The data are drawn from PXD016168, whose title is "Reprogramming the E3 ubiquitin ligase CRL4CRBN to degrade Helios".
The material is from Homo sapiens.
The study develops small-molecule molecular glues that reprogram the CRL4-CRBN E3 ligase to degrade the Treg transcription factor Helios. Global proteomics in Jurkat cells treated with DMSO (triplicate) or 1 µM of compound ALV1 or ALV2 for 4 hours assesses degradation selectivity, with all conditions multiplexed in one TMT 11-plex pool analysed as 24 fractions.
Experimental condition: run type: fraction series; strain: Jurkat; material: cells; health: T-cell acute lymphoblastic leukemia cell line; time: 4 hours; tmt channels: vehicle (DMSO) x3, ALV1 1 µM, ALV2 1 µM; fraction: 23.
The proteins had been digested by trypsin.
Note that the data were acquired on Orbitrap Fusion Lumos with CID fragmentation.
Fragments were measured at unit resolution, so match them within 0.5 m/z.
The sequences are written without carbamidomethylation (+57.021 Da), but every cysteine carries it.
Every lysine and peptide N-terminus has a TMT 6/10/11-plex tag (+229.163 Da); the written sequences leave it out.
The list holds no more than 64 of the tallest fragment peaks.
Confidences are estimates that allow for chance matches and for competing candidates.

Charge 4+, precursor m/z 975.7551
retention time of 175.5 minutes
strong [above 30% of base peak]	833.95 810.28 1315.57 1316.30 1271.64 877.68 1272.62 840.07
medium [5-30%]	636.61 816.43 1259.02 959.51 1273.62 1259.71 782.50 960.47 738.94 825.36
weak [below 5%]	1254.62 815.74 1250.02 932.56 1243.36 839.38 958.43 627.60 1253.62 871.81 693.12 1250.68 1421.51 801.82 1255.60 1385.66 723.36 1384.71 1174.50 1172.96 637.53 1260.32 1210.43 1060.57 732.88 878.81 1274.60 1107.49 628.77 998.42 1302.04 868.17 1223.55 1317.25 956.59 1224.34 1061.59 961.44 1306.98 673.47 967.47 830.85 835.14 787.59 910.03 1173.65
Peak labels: 959.51 = y8 | 1060.57 = y9 | 1174.50 = y10 | 1271.64 = y11 | 636.61 = y11 2+ | 1384.71 = y12 | 782.50 = b16 3+ | 1259.02 = b18 2+ | 1315.57 = b19 2+ | 1253.62 = y11-H2O | 960.47 = y8 M+1 | 1061.59 = y9 M+1 | 1272.62 = y11 M+1 | 1385.66 = y12 M+1
Likeliest peptide: KPICQFLVESLHSSQMTALPNTPCQNADVR, probability 90%
Theoretical neutral mass: 3898.9898 Da | Error: +0.4 ppm | Explained intensity: 32% | Bonds covered: 6 of 29 | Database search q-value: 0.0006 | Source protein: Serine/threonine-protein kinase ATR (ATR, Q13535) | Protein's organism: Homo sapiens